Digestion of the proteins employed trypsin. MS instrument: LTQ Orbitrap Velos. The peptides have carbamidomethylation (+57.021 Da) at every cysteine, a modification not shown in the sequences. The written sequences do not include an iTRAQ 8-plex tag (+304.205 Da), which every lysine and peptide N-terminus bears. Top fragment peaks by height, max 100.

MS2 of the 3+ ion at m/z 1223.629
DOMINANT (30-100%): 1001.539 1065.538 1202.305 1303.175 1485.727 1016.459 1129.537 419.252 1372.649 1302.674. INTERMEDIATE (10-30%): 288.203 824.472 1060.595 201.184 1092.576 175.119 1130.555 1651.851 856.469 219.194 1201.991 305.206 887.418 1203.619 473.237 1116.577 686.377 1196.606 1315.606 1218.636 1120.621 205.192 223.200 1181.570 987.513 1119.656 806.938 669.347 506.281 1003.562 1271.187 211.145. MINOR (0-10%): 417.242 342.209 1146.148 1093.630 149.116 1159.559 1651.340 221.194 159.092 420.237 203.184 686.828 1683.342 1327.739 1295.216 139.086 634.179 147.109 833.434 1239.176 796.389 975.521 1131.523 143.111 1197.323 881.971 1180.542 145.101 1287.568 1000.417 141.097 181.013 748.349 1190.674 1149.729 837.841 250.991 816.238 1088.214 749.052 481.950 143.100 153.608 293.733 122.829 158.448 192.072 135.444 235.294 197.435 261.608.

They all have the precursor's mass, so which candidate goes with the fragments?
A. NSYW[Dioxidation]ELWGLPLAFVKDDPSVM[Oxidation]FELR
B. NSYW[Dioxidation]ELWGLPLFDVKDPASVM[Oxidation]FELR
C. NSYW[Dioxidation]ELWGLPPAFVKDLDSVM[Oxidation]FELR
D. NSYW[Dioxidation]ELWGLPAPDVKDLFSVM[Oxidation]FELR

Answer: B (NSYW[Dioxidation]ELWGLPLFDVKDPASVM[Oxidation]FELR). b and y ions that find a matching peak: 14 for A, 18 for B, 13 for C and 13 for D.

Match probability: 85%
Peaks accounted for:
m/z 1001.539: y(9)-64
m/z 1065.538: y(9)
m/z 1202.305: precursor-64^3+
m/z 1303.175: b(16)^2+ 13C
m/z 1485.727: b(9)
m/z 1016.459: b(5)
m/z 1129.537: b(6)
m/z 419.252: b(1)
m/z 1372.649: b(8)
m/z 1302.674: b(16)^2+
m/z 288.203: y(2)
m/z 824.472: y(12)-64^2+
m/z 1092.576: y(16)^2+
m/z 175.119: y(1)
m/z 856.469: y(12)^2+
m/z 887.418: b(4)
m/z 473.237: int(PLFD)
m/z 1315.606: b(7)
m/z 987.513: y(14)^2+
m/z 806.938: y(11)^2+
m/z 669.347: b(3)
m/z 506.281: b(2)
m/z 417.242: y(3)
m/z 159.092: imm W